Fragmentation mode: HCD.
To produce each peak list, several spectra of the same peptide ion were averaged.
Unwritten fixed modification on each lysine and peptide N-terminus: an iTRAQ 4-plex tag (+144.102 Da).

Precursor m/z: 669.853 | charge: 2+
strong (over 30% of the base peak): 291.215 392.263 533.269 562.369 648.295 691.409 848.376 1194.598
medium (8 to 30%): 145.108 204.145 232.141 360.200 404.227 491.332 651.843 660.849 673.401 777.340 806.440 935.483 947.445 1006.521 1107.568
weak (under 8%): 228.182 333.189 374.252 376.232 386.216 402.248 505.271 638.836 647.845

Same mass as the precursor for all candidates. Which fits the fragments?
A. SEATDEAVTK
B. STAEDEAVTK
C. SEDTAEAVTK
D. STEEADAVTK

B fits best. Counting the matched b and y ions gives 13 for A, 17 for B, 11 for C and 11 for D.

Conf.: 0.99
Annotated peaks:
| m/z | ion |
|---|---|
| 392.263 | y2 |
| 291.215 | y1 |
| 648.295 | b5 |
| 562.369 | y4 |
| 848.376 | b7 |
| 691.409 | y5 |
| 533.269 | b4 |
| 660.849 | parent-18(2+) |
| 232.141 | b1 |
| 491.332 | y3 |
| 145.108 | whole tag |
| 806.440 | y6 |
| 777.340 | b6 |
| 404.227 | b3 |
| 935.483 | y7 |
| 947.445 | b8 |
| 1107.568 | y9 |
| 1006.521 | y8 |
| 673.401 | y5-18 |
| 204.145 | a1 |
| 333.189 | b2 |
| 505.271 | a4 |
| 376.232 | a3 |
| 374.252 | y2-18 |
| 386.216 | b3-18 |